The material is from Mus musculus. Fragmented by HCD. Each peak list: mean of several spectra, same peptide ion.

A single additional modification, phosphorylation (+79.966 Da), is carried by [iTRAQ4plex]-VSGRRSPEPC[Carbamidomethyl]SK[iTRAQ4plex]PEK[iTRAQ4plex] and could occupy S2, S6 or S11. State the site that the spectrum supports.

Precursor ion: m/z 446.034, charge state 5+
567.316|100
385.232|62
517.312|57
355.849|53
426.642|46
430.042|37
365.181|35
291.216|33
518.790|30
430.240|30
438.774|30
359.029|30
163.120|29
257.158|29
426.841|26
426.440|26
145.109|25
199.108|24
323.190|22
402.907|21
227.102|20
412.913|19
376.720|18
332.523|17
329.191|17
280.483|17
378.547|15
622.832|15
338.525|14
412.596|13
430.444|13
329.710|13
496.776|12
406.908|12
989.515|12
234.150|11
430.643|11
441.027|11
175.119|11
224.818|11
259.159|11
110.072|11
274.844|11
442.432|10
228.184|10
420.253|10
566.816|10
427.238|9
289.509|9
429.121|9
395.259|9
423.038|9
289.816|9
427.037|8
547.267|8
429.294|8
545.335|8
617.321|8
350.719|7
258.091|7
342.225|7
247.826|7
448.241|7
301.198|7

The ion evidence from b5+++ at 234.150 and b5++ at 350.719 matches a modified S6 and not a modification on S2. S6 fits b8+++ at 365.181, y6++ at 518.790 and y7++ at 567.316; the alternative, S11, fails to. S6 bears the modification, and the peptide is [iTRAQ4plex]-VSGRRS[Phospho]PEPC[Carbamidomethyl]SK[iTRAQ4plex]PEK[iTRAQ4plex].

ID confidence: 95%
Peak assignments:
mz,ion
291.216,y1
517.312,y3
259.159,y3++
395.259,y4++
438.774,y5++
518.790,y6++
567.316,y7++
378.547,y7+++
350.719,b5++
234.150,b5+++
289.816,b6+++
547.267,b8++
365.181,b8+++
622.832,y8-H2O++
385.232,b6-H3PO4++
426.440,precursor-H3PO4^5
442.432,precursor-H2O^5
617.321,internal PC[Carbamidomethyl]SK[iTRAQ4plex]
145.109,tag ion
426.642,precursor-H3PO4^5 isotope
426.841,precursor-H3PO4^5 2nd isotope
427.037,precursor-H3PO4^5 3rd isotope